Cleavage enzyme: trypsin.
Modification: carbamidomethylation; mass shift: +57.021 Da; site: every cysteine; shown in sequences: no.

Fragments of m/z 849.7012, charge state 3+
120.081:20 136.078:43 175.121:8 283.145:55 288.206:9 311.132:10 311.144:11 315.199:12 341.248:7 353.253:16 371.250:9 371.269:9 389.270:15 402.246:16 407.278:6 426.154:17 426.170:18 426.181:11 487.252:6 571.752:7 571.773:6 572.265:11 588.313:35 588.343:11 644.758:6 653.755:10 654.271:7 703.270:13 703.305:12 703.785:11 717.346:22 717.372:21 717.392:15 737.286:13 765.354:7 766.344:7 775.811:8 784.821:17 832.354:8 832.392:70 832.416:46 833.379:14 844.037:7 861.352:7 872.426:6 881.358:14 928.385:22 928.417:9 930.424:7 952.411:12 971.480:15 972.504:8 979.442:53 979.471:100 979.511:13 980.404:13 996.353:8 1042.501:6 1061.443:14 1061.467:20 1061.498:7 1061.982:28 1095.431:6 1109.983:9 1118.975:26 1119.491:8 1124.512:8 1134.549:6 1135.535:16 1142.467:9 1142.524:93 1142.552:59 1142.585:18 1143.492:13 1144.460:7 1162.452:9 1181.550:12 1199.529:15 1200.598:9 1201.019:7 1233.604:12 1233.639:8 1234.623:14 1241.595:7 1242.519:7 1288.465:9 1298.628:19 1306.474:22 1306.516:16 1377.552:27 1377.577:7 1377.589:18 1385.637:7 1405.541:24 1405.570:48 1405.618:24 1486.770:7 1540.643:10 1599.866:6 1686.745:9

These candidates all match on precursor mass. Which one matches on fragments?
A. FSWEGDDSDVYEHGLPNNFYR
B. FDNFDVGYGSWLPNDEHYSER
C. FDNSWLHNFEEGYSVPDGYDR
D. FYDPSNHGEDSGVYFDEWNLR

Best fit: D
How many b and y ions does each candidate match? 1 for A, 1 for B, 1 for C and 23 for D.

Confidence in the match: near certain, 99%
Peak identities: 175.121: y1+; 288.206: y2+; 402.246: y3+; 717.372: y5+; 832.392: y6+; 979.471: y7+; 1142.524: y8+; 571.773: y8++; 1241.595: y9+; 1298.628: y10+; 1385.637: y11+; 1686.745: y14+; 1061.467: y18++; 1118.975: y19++; 311.144: b2+; 426.170: b3+; 861.352: b7+; 1162.452: b10+; 1306.516: b12+; 653.755: b12++; 1405.570: b13+; 784.821: b14++; 980.404: b17++; 1124.512: y8-H2O+; 1109.983: y19-H2O++; 1288.465: b12-H2O+; 644.758: b12-H2O++; 775.811: b14-H2O++; 283.145: a2+; 1377.577: a13+; 844.037: p-NH3+++; 120.081: Imm-F; 136.078: Imm-Y